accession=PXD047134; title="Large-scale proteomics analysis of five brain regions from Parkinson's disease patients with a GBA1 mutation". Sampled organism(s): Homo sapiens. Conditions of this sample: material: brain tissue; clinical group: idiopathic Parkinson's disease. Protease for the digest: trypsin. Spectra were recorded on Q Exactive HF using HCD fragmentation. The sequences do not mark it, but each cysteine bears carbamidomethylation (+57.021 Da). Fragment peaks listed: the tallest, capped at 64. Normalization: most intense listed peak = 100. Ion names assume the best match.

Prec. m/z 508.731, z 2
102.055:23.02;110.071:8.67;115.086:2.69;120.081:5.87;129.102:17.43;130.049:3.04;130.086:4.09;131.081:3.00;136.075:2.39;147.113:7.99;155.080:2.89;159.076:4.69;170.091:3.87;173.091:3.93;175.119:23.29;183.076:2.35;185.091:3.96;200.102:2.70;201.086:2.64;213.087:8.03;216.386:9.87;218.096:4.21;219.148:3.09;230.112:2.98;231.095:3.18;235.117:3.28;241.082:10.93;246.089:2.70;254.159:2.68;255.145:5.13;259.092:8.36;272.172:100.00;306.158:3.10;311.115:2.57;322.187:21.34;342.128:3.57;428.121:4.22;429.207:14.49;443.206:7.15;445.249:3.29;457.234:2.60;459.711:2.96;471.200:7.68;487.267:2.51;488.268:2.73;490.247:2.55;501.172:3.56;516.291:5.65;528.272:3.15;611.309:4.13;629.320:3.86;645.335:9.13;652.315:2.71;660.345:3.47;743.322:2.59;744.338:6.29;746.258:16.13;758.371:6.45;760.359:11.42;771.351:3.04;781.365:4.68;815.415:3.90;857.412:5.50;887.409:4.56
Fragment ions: 102.055 [a1], 175.119 [y1], 185.091 [DP-CO internal], 213.087 [DP internal], 231.095 [a2], 241.082 [b2-H2O], 254.159 [y2-H2O], 255.145 [y2-NH3], 259.092 [b2], 272.172 [y2], 306.158 [y5-H2O²⁺], 611.309 [y5-H2O], 629.320 [y5], 758.371 [y6], 887.409 [y7]
Possible peptides: {"EEEELDPR": 0.98}
PTMs: none
Elemental formula: C41H65N11O19
Monoisotopic mass: 1015.4458 Da
Intensity explained: 44%
Species: Homo sapiens
Precursor neutral mass: 1015.447 Da
Order taken from the database: E4-D6
Probably co-isolated: ASPDEAQAAR (2+, m/z 508.24): 159.076 [b2], 445.249 [y4], 516.291 [y5], 645.335 [y6], 760.359 [y7], 857.412 [y8]